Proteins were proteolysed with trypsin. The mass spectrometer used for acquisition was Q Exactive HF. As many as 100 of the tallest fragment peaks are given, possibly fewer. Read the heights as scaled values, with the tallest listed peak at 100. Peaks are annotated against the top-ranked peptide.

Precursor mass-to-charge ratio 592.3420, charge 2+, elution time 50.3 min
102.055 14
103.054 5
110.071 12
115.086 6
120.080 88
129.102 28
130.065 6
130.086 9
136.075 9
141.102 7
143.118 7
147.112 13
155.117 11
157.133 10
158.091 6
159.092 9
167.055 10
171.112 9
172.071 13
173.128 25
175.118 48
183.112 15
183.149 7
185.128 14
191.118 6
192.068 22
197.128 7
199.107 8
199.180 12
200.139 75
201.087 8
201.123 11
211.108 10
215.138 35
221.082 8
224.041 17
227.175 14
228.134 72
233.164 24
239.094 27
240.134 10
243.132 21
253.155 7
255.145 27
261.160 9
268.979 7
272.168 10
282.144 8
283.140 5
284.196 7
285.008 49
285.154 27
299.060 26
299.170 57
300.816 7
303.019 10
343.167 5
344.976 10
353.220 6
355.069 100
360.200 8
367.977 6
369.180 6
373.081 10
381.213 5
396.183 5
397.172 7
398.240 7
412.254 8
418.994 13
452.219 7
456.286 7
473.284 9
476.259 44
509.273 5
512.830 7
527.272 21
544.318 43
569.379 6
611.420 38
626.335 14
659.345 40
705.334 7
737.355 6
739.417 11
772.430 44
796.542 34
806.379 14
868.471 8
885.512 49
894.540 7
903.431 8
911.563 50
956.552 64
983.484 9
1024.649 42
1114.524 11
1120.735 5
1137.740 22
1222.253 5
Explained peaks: 158.091 is y1-NH3, 175.118 is y1, 200.139 is a2, 211.108 is b2-NH3, 228.134 is b2, 282.144 is b3-NH3, 299.170 is b3, 360.200 is y3, 412.254 is b4, 473.284 is y4, 544.318 is y5, 659.345 is y6, 772.430 is y7, 885.512 is y8, 956.552 is y9
Candidates, best first:
  NLALLDALGQR | leaning, 75%
  NLALIDALGQR | doubtful, 25%
The sequence fits with Ile and with Leu.